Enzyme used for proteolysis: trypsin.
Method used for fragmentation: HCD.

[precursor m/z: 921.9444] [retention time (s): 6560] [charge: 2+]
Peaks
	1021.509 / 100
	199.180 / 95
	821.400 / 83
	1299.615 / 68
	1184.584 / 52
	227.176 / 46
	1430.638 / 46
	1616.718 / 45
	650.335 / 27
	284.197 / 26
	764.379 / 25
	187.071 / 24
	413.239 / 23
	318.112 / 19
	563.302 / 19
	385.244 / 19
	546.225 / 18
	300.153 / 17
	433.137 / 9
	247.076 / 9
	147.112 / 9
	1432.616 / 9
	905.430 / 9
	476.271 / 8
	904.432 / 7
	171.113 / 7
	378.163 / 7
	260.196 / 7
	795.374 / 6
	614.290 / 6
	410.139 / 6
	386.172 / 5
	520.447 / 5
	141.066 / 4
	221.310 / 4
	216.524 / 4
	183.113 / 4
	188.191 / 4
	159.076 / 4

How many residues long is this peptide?
The peptide has 17 residues.

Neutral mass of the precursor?
Neutral mass = 2 × (m/z − 1.00728) = 1841.874 Da.

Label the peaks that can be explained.
y1 +K: 147.11
y2 +L: 260.20
y4 +SE: 476.27
y5 +S: 563.30
y6 +S: 650.34
y7 +N: 764.38
y8 +G: 821.40
y10 +VT: 1021.51
y11 +Y: 1184.58
y12 +D: 1299.62
y13 +M: 1430.64
y15 +GE: 1616.72
b2 +LL: 227.18
b3 +G: 284.20
b4 +E: 413.24
y9-H2O: 904.43
y9-NH3: 905.43
a2: 199.18
a4: 385.24
internal-TG-H2O: 141.07
internal-TG: 159.08
internal-LG: 171.11
internal-GE: 187.07
internal-MD: 247.08
internal-LGE: 300.15
internal-GEM: 318.11
internal-DYV: 378.16
internal-MDY: 410.14
internal-GEMD: 433.14

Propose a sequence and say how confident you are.
LLGEMDYVTGNSSSELK (0.99)